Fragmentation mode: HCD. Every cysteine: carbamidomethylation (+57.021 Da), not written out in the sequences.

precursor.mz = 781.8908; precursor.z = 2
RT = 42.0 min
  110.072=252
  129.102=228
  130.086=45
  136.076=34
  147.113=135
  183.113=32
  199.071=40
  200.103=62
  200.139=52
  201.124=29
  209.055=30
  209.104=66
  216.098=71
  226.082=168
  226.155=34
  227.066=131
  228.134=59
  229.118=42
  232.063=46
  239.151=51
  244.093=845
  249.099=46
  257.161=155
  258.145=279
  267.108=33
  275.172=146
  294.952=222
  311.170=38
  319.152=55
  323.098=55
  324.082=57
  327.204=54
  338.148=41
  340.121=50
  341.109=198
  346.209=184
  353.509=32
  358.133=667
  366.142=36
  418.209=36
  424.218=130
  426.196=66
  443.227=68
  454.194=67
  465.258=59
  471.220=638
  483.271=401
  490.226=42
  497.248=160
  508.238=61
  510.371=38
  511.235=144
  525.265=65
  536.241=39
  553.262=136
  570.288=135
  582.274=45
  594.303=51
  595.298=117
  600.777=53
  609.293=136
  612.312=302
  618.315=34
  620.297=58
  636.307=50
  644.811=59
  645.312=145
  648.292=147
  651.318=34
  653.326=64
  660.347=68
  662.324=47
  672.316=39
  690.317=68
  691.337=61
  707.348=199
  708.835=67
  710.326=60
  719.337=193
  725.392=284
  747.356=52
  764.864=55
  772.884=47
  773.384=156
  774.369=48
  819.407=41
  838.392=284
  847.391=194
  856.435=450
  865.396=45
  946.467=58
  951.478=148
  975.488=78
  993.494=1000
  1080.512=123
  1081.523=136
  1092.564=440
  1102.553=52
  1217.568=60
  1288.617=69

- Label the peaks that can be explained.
  147.113 y1 +K | 275.172 y2 +Q | 346.209 y3 +A | 483.271 y4 +H | 612.312 y5 +E | 725.392 y6 +I | 856.435 y7 +M | 993.494 y8 +H | 497.248 y8^2 | 1092.564 y9 +V | 660.347 y11^2 +NL | 244.093 b2 +NE | 358.133 b3 +N | 471.220 b4 +L | 570.288 b5 +V | 707.348 b6 +H | 838.392 b7 +M | 951.478 b8 +I | 1080.512 b9 +E | 1217.568 b10 +H | 609.293 b10^2 | 1288.617 b11 +A | 644.811 b11^2 | 708.835 b12^2 +Q | 129.102 y1-18 | 130.086 y1-17 | 257.161 y2-18 | 258.145 y2-17 | 465.258 y4-18 | 594.303 y5-18 | 975.488 y8-18 | 226.082 b2-18 | 227.066 b2-17 | 340.121 b3-18 | 341.109 b3-17 | 454.194 b4-17 | 553.262 b5-17 | 690.317 b6-17 | 600.777 b10-17^2 | 216.098 a2 | 443.227 a4 | 772.884 prec-18^2 | 773.384 prec-17^2 | 200.103 internal AQ | 200.139 internal NL-28 | 209.104 internal HA | 228.134 internal NL | 249.099 internal EH-18 | 267.108 internal EH | 327.204 internal NLV | 338.148 internal EHA | 511.235 internal HMIE | 110.072 imm(H) | 1081.523 b9 M+1

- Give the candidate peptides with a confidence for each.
  NENLVHMIEHAQK [firm]

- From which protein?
  Pre-mRNA-splicing factor SPF27 (BCAS2, O75934), residues 139 to 151.

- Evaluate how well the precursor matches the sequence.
  The calculated m/z comes out at 781.8908, for an error of 0.0 ppm.

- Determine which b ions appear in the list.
  b2, b3, b4, b5, b6, b7, b8, b9, b10, b11 and b12.